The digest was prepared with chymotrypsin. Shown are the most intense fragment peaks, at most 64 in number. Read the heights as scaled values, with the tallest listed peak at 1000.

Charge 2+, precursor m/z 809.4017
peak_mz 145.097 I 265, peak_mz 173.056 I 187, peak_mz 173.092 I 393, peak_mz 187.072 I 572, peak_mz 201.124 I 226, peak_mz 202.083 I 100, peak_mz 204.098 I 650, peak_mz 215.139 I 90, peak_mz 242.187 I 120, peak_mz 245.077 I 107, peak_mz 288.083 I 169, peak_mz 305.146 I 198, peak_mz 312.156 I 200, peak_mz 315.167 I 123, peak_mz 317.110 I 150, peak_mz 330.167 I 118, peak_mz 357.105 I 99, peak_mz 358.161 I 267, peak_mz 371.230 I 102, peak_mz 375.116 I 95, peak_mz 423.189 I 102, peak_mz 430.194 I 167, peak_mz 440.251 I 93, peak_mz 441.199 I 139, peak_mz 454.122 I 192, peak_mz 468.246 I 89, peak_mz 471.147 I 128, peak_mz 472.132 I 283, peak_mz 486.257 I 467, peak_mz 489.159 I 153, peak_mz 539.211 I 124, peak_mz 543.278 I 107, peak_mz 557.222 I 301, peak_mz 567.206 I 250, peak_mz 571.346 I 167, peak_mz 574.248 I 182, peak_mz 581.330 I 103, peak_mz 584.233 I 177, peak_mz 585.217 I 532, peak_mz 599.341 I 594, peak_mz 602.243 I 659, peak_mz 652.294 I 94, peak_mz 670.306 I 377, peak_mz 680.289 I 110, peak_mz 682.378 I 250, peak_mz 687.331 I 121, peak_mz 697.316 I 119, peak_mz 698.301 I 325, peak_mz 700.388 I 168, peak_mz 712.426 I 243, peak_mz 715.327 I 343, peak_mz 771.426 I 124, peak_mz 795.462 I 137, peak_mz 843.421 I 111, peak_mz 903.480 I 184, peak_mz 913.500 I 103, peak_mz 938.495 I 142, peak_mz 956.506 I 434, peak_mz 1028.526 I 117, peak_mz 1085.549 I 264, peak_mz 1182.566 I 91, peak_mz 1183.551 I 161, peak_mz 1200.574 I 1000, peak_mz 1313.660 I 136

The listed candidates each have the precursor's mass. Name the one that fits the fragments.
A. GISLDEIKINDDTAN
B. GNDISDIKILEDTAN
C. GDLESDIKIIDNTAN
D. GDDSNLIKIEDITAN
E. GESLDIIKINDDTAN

Choice D (GDDSNLIKIEDITAN). Matched b and y ions: 5 for A, 8 for B, 5 for C, 15 for D and 4 for E.

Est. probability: 99%
Interpreted peaks: 1200.574 = b11+; 602.243 = b6+; 204.098 = y2+; 187.072 = y2-NH3+; 585.217 = b6-NH3+; 486.257 = internal KIED; 956.506 = b9+; 173.092 = internal TA; 715.327 = b7+; 698.301 = b7-NH3+; 472.132 = b5-NH3+; 358.161 = internal IED; 145.097 = internal TA-CO; 1085.549 = b10+; 312.156 = internal DIT-H2O; 305.146 = y3+; 173.056 = b2+; 903.480 = y8+; 574.248 = a6+; 584.233 = b6-H2O+; 288.083 = b3+; 430.194 = internal DSNL; 1183.551 = b11-NH3+; 489.159 = b5+; 317.110 = internal DSN; 938.495 = b9-H2O+; 1313.660 = b12+; 471.147 = b5-H2O+; 315.167 = internal SNL; 687.331 = a7+; 242.187 = internal IK; 697.316 = b7-H2O+; 330.167 = internal DIT; 843.421 = b8+; 245.077 = internal ED; 543.278 = b10++; 371.230 = internal KIE; 202.083 = internal SN; 357.105 = b4-H2O+; 375.116 = b4+; 1182.566 = b11-H2O+; 215.139 = internal IT